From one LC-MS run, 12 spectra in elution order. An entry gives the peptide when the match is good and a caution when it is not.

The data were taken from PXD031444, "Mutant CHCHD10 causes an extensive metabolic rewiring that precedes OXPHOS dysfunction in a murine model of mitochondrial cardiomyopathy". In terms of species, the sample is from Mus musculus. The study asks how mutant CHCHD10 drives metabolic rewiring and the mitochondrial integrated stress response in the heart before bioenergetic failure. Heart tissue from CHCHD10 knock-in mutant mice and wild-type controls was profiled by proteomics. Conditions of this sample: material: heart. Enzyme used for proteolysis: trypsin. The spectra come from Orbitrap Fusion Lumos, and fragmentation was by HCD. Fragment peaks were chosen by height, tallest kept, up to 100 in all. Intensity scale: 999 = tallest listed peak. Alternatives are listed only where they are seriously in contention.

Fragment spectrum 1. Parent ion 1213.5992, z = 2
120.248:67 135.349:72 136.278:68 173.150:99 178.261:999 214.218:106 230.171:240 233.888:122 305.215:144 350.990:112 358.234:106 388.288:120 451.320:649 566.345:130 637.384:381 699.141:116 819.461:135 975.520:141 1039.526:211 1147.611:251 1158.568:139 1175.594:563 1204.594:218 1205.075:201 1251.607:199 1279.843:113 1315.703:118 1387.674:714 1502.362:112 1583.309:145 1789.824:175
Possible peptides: {"[+304.2071]-QREEQAEPDGTEDADK[+304.2071]": "fairly confident"}
Share of listed intensity explained: 59%; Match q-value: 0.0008; Protein match: Myosin-6 (Myh6, Q02566); Residues: 369-384; Order not shown by the fragments: Q1-Q5, A6-E7, P8-D9, G10-D13
Assigned peaks: 1387.674 b9, 451.320 y1, 1175.594 b7, 637.384 y3, 1147.611 a7, 1204.594 prec-H2O(2+), 1039.526 y7, 1205.075 prec-NH3(2+), 1251.607 y9, 1789.824 b13, 305.215 intact tag, 975.520 b5, 1158.568 b7-NH3, 566.345 y2

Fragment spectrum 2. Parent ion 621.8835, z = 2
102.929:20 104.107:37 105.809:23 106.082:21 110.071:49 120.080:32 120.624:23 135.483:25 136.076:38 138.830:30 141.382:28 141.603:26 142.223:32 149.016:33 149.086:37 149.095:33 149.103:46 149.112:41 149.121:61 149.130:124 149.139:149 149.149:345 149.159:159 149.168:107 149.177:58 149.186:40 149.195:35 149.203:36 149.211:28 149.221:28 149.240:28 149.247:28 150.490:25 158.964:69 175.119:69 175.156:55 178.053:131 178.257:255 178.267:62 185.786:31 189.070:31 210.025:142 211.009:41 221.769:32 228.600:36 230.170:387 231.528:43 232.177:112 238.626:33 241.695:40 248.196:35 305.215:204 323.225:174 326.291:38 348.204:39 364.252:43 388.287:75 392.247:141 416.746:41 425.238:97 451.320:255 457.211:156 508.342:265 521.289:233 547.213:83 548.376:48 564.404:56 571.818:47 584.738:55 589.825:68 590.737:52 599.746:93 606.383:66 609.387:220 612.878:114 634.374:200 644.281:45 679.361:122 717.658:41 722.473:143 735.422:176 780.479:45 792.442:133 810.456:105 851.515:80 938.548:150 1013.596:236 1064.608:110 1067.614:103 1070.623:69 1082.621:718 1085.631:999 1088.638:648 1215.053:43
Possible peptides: {"[+304.2071]-SELLAHLR": "leaning"}
Assigned peaks: 521.289 b2, 609.387 y5, 305.215 intact tag, 634.374 b3, 722.473 y6, 392.247 b1, 612.878 prec-H2O(2+), 851.515 y7, 175.119 y1, 606.383 a3, 110.071 immonium H, 364.252 a1

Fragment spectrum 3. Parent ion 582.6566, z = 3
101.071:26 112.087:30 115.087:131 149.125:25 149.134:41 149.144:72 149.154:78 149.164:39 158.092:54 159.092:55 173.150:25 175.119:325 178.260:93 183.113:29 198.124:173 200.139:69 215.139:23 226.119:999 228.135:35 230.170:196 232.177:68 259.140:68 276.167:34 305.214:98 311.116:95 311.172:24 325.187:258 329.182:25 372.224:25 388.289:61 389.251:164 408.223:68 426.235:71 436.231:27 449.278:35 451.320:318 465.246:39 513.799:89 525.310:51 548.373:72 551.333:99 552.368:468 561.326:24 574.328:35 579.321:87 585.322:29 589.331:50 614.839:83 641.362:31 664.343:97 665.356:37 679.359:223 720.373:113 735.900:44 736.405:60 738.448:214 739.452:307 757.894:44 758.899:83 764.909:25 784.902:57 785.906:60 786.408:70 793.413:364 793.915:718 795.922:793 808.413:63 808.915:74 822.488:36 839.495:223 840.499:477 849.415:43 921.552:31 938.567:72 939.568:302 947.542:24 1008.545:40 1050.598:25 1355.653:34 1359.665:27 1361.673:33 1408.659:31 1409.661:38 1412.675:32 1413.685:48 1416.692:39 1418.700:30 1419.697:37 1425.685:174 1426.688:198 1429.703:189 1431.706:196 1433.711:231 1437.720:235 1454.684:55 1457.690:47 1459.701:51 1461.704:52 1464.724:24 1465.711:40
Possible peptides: {"[+304.2071]-C[+57.0215]K[+304.2071]EMAELTR": "fairly confident"}
Share of listed intensity explained: 15%; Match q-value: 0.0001; Protein match: Spectrin beta chain, non-erythrocytic 1 (Sptbn1, Q62261); Residues: 831-839; Order not shown by the fragments: none
Assigned peaks: 175.119 y1, 679.359 b6(2+), 389.251 y3, 720.373 y6, 305.214 intact tag, 513.799 b3(2+), 579.321 b4(2+), 614.839 b5(2+), 259.140 y2-NH3, 736.405 b7(2+) 13C, 158.092 y1-NH3, 589.331 y5, 735.900 b7(2+), 849.415 y7, 465.246 b1, 449.278 b2(2+), 276.167 y2, 641.362 y8(2+), 112.087 immonium R-NH3, 372.224 y3-NH3

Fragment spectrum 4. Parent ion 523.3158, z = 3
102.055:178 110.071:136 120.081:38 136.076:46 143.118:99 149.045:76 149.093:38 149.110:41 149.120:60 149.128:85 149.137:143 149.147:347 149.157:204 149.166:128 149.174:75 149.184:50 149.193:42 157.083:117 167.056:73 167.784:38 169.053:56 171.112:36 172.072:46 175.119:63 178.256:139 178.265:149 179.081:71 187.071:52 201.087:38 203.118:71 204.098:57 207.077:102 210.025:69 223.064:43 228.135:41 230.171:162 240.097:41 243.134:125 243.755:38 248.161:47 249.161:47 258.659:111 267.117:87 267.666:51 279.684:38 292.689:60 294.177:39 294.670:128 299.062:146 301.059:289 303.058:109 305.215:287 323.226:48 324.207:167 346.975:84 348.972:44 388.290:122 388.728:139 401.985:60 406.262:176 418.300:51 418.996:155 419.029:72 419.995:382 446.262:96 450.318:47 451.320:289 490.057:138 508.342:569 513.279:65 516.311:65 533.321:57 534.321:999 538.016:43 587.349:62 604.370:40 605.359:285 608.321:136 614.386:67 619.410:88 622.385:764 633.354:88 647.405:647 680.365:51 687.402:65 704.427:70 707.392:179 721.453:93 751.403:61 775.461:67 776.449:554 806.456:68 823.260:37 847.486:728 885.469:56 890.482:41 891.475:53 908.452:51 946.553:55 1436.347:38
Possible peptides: {"[+304.2071]-TQLEAVNGK[+304.2071]": "confident"}
Share of listed intensity explained: 48%; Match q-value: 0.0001; Protein match: Heat shock 70 kDa protein 12B (Hspa12b, Q9CZJ2); Residues: 157-165; Order not shown by the fragments: none
Assigned peaks: 534.321 b2, 622.385 y3, 847.486 b5, 647.405 b3, 508.342 y2, 776.449 b4, 451.320 y1, 305.215 intact tag, 605.359 y3-NH3, 102.055 immonium E, 406.262 b1, 243.134 internal LE, 143.118 internal AV-CO, 721.453 y4, 619.410 a3, 704.427 y4-NH3, 775.461 y5-NH3, 516.311 b2-H2O, 946.553 b6, 172.072 internal NG, 604.370 y3-H2O, 201.087 internal EA, 171.112 internal AV

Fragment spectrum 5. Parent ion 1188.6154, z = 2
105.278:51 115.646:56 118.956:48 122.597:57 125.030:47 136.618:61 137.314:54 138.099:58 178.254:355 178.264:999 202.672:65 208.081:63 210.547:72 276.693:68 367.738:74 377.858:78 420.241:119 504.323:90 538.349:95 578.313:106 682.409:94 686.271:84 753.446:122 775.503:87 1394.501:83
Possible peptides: {"[+304.2071]-DASPDDQGSYAVIAGSSK[+304.2071]": "fairly confident"}
Share of listed intensity explained: 17%; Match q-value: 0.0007; Protein match: Myosin-binding protein C, cardiac-type (Mybpc3, O70468); Residues: 70-87; Order not shown by the fragments: A2-S3, P4-I13, G15-S16, S17-K18
Assigned peaks: 753.446 y5, 420.241 b1, 578.313 b3, 538.349 y2, 682.409 y4

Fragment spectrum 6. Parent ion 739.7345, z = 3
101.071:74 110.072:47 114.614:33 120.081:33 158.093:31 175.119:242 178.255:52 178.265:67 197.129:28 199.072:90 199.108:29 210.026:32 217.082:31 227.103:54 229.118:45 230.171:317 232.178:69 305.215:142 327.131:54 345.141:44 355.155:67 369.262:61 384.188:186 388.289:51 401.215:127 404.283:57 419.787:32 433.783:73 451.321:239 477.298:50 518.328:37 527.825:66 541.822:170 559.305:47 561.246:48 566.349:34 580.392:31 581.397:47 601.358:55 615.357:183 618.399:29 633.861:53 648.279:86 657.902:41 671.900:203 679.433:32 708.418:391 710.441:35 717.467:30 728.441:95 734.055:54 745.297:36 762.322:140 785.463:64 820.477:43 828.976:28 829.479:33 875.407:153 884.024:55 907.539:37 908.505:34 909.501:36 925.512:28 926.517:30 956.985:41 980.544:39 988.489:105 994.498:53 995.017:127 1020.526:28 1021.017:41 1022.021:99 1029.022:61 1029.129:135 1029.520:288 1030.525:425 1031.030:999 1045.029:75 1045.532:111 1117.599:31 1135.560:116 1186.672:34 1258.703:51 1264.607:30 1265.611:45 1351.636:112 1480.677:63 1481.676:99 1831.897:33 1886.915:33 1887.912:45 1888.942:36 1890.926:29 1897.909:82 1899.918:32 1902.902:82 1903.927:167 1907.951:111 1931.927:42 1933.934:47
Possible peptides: {"[+304.2071]-K[+304.2071]ESEFLLNSC[+57.0215]PER": "confident"}
Share of listed intensity explained: 32%; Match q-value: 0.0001; Protein match: IgG receptor FcRn large subunit p51 (Fcgrt, Q61559); Residues: 173-185; Order not shown by the fragments: P11-E12
Assigned peaks: 175.119 y1, 671.900 b6(2+), 384.188 y3-NH3, 615.357 b5(2+), 541.822 b4(2+), 875.407 y7, 305.215 intact tag, 762.322 y6, 401.215 y3, 1135.560 y9, 1351.636 y11, 988.489 y8, 1481.676 y12 13C, 728.441 b7(2+), 648.279 y5, 433.783 b2(2+), 785.463 b8(2+), 1480.677 y12, 369.262 b1(2+), 734.055 prec-NH3(3+), 477.298 b3(2+), 561.246 y4, 1265.611 y10 13C, 745.297 y6-NH3, 829.479 b9(2+) 13C, 120.081 immonium F, 158.093 y1-NH3, 1264.607 y10, 828.976 b9(2+)

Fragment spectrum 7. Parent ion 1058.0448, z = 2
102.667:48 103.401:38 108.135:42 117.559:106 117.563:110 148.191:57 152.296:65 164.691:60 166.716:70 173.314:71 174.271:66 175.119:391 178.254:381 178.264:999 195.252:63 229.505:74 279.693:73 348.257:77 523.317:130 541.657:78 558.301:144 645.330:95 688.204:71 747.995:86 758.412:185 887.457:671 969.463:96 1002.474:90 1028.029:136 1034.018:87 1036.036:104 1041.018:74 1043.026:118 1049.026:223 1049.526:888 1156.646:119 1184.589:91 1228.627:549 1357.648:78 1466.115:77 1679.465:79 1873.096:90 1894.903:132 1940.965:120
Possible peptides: {"[+304.2071]-AFTGREFDELSPSAQR": "fairly confident"}
Share of listed intensity explained: 48%; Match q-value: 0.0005; Protein match: Sarcoplasmic/endoplasmic reticulum calcium ATPase 2 (Atp2a2, O55143); Residues: 651-666; Order not shown by the fragments: A1-F2, T3-F7, P12-Q15
Assigned peaks: 1049.526 prec-NH3(2+), 887.457 y8, 1228.627 b8, 175.119 y1, 1049.026 prec-H2O(2+), 758.412 y7, 558.301 y5, 523.317 b2, 1940.965 b15, 645.330 y6, 1002.474 y9, 348.257 a1

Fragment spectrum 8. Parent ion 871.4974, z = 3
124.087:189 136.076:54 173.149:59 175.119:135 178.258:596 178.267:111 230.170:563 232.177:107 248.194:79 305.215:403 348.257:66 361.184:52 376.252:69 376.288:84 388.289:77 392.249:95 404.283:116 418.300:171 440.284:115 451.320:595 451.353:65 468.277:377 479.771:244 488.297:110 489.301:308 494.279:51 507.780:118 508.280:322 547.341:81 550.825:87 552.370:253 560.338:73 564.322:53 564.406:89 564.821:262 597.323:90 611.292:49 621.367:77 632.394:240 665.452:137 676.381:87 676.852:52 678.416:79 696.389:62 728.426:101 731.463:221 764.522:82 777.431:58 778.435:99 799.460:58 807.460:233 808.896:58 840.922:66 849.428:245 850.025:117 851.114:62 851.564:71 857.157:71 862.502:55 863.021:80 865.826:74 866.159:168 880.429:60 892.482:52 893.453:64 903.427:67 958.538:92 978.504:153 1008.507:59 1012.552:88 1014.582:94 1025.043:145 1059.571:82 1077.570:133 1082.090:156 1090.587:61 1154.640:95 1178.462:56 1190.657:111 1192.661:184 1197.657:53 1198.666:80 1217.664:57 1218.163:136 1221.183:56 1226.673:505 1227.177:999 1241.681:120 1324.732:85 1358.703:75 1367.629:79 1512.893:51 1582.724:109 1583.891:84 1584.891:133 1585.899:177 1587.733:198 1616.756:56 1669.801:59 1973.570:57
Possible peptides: {"[+304.2071]-YEVFRTEEEEK[+304.2071]IK[+304.2071]": "fairly confident"}
Share of listed intensity explained: 19%; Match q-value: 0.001; Order not shown by the fragments: F4-R5
Assigned peaks: 451.320 y1, 305.215 intact tag, 468.277 b1, 807.460 y8(2+), 866.159 prec-NH3(3+) 13C, 1025.043 b11(2+), 440.284 a1, 597.323 b2, 564.406 y2, 1358.703 b8, 865.826 prec-NH3(3+), 696.389 b3, 808.896 b10(2+), 1616.756 b10, 136.076 immonium Y, 1512.893 y7

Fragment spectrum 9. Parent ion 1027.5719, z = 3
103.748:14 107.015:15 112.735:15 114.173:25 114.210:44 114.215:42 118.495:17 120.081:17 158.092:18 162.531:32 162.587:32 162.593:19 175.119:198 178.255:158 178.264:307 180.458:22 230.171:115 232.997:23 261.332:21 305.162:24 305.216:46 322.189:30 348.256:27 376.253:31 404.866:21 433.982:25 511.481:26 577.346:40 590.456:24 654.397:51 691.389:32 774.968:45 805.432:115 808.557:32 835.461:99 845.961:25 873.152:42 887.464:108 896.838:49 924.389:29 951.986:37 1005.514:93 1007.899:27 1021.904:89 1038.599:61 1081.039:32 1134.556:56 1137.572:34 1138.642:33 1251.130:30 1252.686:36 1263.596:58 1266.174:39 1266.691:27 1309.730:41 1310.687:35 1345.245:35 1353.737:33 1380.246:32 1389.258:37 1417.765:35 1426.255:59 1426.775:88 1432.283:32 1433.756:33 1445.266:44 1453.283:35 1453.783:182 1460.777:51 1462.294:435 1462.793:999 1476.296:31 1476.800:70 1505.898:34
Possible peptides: {"[+304.2071]-AK[+304.2071]LQEEIQLREEAENNLAAFR": "confident"}
Share of listed intensity explained: 30%; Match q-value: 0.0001; Protein match: Desmin (Des, P31001); Residues: 191-211; Order not shown by the fragments: L3-E5, I7-Q8, L9-R10, A13-E14, L17-A19
Assigned peaks: 175.119 y1, 1453.783 b20(2+), 805.432 y7, 887.464 y15(2+), 1005.514 y9, 1021.904 prec-NH3(3+), 1038.599 b12(2+), 1263.596 y11, 1134.556 y10, 654.397 b6(2+), 305.216 intact tag, 774.968 b8(2+), 1445.266 b20-NH3(2+), 577.346 y5, 951.986 y16(2+), 1252.686 b16(2+), 1138.642 b14(2+), 691.389 y6, 1380.246 b19(2+), 808.557 b2, 376.253 b1, 322.189 y2, 348.256 a1, 305.162 y2-NH3, 158.092 y1-NH3, 120.081 immonium F

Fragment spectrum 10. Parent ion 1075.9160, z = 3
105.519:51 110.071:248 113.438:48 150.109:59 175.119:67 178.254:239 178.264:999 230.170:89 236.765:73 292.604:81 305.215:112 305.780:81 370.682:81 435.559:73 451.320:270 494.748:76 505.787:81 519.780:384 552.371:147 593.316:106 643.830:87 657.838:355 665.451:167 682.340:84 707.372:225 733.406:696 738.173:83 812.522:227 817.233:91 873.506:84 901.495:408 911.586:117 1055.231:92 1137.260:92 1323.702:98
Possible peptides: {"[+304.2071]-ALEDPAHFEVWSQNTGEVVFLTK[+304.2071]": "fairly confident"}
Share of listed intensity explained: 57%; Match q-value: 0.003; Protein match: Probable proline--tRNA ligase, mitochondrial (Pars2, Q8CFI5); Residues: 440-462; Order not shown by the fragments: A1-D4, P5-A6, W11-V18
Assigned peaks: 733.406 b4, 901.495 b6, 519.780 b7(2+), 657.838 b9(2+), 451.320 y1, 110.071 immonium H, 812.522 y4, 707.372 b10(2+), 665.451 y3, 552.371 y2, 911.586 y5, 305.215 intact tag, 593.316 b8(2+), 873.506 a6

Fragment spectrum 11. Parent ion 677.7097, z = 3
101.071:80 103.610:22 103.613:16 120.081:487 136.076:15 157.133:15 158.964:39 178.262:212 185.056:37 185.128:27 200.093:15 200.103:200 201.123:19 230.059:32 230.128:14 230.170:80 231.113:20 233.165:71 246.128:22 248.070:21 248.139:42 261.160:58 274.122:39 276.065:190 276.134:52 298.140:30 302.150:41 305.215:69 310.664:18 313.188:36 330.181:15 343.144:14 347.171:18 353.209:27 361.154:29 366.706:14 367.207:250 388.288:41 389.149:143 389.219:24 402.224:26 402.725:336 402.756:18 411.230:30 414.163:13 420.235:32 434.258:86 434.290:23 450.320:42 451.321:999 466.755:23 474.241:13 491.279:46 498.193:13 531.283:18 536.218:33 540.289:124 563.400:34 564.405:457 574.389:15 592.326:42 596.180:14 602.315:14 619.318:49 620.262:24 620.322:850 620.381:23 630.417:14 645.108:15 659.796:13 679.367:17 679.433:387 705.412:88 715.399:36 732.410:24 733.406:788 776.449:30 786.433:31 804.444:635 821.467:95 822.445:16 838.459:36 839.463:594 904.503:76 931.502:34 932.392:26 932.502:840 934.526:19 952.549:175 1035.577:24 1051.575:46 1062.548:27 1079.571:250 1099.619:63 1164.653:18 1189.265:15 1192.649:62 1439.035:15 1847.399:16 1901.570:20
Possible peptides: {"[+304.2071]-EGEIAQFLC[+57.0215]DIK[+304.2071]": "confident"}
Share of listed intensity explained: 79%; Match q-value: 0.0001; Protein match: AH receptor-interacting protein (Aip, O08915); Residues: 82-93; Order not shown by the fragments: none
Assigned peaks: 451.321 y1, 620.322 b3, 932.502 b6, 733.406 b4, 804.444 b5, 839.463 y4, 120.081 immonium F, 564.405 y2, 679.433 y3, 1079.571 b7, 200.103 internal AQ, 276.065 internal C[+57.0215]D, 952.549 y5, 389.149 internal LC[+57.0215]D, 705.412 a4, 434.258 b1, 101.071 immonium Q, 904.503 a6, 233.165 internal FL-CO, 305.215 intact tag, 1099.619 y6, 1192.649 b8, 261.160 internal FL, 276.134 internal QF, 491.279 b2, 1051.575 a7, 592.326 a3, 248.139 internal QF-CO, 274.122 internal LC[+57.0215], 313.188 internal IAQ, 715.399 b4-H2O, 536.218 internal FLC[+57.0215]D, 420.235 y4(2+), 786.433 b5-H2O, 411.230 y4-H2O(2+), 776.449 a5, 185.128 internal IA, 1062.548 b7-NH3, 389.219 internal QFL, 434.290 y1-NH3, 246.128 internal LC[+57.0215]-CO, 248.070 internal C[+57.0215]D-CO, 347.171 internal AQF, 1164.653 a8, 157.133 internal IA-CO, 602.315 b3-H2O

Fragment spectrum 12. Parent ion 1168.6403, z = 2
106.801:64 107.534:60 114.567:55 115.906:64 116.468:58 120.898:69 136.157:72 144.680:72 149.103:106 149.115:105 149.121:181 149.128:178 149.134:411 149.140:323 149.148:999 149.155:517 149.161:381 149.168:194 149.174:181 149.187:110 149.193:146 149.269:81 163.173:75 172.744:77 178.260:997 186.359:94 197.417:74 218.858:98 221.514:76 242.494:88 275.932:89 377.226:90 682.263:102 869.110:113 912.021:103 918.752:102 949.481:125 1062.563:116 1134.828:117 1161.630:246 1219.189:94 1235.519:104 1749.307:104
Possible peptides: {"[+304.2071]-EDDSVVLIPLSEVFQVSR": "tentative"}
Assigned peaks: 1161.630 y10, 949.481 b6, 1062.563 b7